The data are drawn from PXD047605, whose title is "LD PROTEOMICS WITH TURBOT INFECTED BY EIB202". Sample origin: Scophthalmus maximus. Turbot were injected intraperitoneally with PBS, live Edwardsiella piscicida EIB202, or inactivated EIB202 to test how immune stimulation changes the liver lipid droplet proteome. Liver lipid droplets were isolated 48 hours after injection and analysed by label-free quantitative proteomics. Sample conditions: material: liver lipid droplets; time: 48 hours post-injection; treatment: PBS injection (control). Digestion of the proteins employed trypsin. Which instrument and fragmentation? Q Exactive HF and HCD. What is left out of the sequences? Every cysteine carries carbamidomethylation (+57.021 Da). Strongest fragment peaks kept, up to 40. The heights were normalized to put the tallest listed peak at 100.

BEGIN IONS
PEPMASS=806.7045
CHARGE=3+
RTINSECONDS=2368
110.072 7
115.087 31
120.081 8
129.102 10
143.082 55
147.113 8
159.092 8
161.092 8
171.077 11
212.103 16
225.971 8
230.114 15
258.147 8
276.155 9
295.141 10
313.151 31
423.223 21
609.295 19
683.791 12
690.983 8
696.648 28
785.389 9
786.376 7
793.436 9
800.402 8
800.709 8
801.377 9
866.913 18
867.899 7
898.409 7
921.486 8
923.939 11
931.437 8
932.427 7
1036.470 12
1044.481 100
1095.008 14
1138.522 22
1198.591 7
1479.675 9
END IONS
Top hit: AASTPEEGPHQDNYQALWFEK
Chance of being right: 0.99
Chemical formula: C108H152N28O36 | Monoisotopic mass: 2417.0924 Da | Mass error: -0.3 ppm | Intensity explained: 72% | Bond coverage: 12 of 20
Assigned peaks: 147.113: y1, 276.155: y2, 423.223: y3, 609.295: y4, 793.436: y6, 921.486: y7, 1198.591: y9, 866.913: y14++, 931.437: y15++, 1044.481: y17++, 1095.008: y18++, 1138.522: y19++, 143.082: b2, 230.114: b3, 129.102: y1-H2O, 258.147: y2-H2O, 212.103: b3-H2O, 313.151: b4-H2O, 115.087: a2, 800.709: precursor-H2O+++, 110.072: imm. H, 120.081: imm. F, 159.092: imm. W